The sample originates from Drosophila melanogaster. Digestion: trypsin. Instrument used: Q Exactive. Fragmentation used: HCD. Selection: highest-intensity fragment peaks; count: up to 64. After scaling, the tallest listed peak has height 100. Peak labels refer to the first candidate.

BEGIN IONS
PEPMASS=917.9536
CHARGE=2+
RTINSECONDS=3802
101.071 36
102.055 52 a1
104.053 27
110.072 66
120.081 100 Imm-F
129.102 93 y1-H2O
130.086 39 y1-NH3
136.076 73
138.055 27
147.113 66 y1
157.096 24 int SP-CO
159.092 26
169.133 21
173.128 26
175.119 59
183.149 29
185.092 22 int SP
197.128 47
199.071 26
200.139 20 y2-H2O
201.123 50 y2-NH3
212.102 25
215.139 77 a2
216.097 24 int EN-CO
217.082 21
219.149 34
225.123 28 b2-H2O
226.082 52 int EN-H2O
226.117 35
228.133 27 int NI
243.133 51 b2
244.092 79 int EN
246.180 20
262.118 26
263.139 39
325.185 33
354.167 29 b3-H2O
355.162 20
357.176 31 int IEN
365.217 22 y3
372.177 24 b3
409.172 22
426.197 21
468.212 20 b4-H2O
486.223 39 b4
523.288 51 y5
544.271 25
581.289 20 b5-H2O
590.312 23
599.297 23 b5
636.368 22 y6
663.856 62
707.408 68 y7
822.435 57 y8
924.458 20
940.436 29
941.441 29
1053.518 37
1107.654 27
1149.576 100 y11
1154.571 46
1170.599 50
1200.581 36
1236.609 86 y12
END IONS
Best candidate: EIENISPTEN(+0.98)AISAFAK 0.99
Monoisotopic mass: 1833.8996 Da
Backbone bonds with an ion: 11 of 16
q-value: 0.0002
Protein: FI07923p (Karybeta3, Q9VN44)
Protein positions: 963-979
Organism: Drosophila melanogaster
Order not fixed by the main ion series: E1-I2, P7-E9, S13-A14, F15-A16